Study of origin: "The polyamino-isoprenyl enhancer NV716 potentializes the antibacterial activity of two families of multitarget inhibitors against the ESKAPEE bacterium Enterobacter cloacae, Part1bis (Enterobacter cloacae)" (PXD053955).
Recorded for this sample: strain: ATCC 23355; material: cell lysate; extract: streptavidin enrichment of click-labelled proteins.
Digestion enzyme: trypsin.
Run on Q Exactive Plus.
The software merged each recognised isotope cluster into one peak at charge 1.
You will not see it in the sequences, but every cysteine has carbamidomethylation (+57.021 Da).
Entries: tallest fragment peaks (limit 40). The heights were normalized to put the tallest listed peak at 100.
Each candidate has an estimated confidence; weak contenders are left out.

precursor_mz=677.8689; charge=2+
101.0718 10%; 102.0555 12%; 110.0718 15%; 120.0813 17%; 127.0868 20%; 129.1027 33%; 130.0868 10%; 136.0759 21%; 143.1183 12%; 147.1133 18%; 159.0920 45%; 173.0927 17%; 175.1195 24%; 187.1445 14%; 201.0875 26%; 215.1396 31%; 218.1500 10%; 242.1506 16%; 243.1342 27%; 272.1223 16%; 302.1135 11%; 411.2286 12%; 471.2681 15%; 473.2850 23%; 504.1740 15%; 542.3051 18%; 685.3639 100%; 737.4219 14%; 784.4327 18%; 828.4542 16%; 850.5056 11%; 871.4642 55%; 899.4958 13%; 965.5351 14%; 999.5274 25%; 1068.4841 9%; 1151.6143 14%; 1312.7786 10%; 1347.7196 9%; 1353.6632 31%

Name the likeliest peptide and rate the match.
ELLQSVPDIANR (confidence 99%)

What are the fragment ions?
y6 (685.3639), y8 (871.4642), a2 (215.1396), b2 (243.1342), y9 (999.5274), y1 (175.1195), y4 (473.2850), y7 (784.4327), a1 (102.0555), imm. Q (101.0718)

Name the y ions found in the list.
y1, y4, y6, y7, y8 and y9.

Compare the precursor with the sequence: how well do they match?
Theoretical m/z = 677.8699, thus error = -1.5 ppm.

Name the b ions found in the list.
b2.

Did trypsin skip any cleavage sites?
Zero missed sites.